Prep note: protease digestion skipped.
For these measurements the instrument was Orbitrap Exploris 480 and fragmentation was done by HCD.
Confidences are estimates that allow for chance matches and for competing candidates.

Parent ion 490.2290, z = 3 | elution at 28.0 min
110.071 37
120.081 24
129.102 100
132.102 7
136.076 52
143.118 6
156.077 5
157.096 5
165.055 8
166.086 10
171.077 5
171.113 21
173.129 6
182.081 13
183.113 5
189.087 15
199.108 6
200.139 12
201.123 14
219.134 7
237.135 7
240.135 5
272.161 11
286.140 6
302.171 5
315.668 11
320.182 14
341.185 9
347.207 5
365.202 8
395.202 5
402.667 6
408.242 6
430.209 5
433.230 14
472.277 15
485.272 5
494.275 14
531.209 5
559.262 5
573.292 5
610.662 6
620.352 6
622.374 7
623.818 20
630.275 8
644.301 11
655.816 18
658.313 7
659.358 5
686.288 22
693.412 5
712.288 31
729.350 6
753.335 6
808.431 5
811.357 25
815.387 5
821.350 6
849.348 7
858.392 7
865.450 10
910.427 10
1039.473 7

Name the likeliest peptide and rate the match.
- PTCKEVVSRGDDY: 99%

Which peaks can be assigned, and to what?
182.081 -> y1, 712.288 -> y6, 811.357 -> y7, 910.427 -> y8, 1039.473 -> y9, 199.108 -> b2, 430.209 -> b4, 559.262 -> b5, 658.313 -> b6, 644.301 -> b12 2+, 171.113 -> a2, 136.076 -> Y immonium

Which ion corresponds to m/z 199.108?
At m/z 199.108 the ion is b2, which denotes the first 2 residues (PT), charge 1+.

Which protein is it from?
Methionine aminopeptidase 2 (METAP2, P50579, Homo sapiens), residues 466 to 478.

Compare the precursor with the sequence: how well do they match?
The calculated m/z equals 490.2294; accordingly, the error equals -0.8 ppm.

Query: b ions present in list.
b2, b4, b5, b6 and b12.